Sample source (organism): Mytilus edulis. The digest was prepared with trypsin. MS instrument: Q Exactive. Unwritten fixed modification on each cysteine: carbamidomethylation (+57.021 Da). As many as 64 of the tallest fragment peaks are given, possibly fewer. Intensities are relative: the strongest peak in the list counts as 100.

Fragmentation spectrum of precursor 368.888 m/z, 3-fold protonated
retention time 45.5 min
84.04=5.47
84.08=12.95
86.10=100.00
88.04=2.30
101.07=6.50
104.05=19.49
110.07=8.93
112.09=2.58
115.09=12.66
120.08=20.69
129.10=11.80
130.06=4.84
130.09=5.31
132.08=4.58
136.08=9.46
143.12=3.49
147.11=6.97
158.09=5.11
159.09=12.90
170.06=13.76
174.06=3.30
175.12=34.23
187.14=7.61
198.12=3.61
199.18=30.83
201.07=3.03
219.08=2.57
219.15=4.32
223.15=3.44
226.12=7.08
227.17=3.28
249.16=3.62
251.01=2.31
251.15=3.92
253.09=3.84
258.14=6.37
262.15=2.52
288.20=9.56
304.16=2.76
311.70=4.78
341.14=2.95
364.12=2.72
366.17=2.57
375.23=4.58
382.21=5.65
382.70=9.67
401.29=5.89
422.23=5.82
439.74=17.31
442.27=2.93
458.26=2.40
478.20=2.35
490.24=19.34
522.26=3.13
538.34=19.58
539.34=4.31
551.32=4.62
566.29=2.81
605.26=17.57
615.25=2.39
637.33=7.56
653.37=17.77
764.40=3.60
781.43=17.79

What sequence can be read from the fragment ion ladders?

The precursor at m/z 368.888 with charge 3+ has a neutral mass of 1103.642 Da.

y ions in order from the C-terminus, measured from water plus a proton (19.018):
y1 175.12: +156.10 = R
y2 288.20: +113.08 = L/I
y3 401.29: +113.09 = L/I
y4 538.34: +137.05 = H
y5 653.37: +115.03 = D
y6 781.43: +128.06 = Q
From the last y ion up to MH+: 323.22 = a gap (residues unknown)

Sequence with mass gaps: {323.22}QDHLLR. Mass does not tell L from I, so L stands for either.

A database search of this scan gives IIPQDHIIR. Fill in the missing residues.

The gap of 323.22 is IIP, calculated 323.221.
The whole peptide comes to 1103.645 Da, against 1103.642 measured.

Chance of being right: 0.99
Identified fragments:
immonium L/I	86.10
y1	175.12
a2	199.18
y4	538.34
y6	781.43
y5	653.37
y7 2+	439.74
y6-NH3 2+	382.70
y2	288.20
immonium H	110.07
internal-PQ	226.12
immonium Q	101.07
y3	401.29
y6-H2O 2+	382.21
immonium Q-NH3	84.04
y1-NH3	158.09
internal-HI	251.15
internal-DH	253.09
internal-PQ-CO	198.12
y6-NH3	764.40
internal-HI-CO	223.15
b2	227.17
internal-PQD	341.14
immonium R-NH3	112.09
internal-DHI	366.17
internal-PQDH	478.20
immonium D	88.04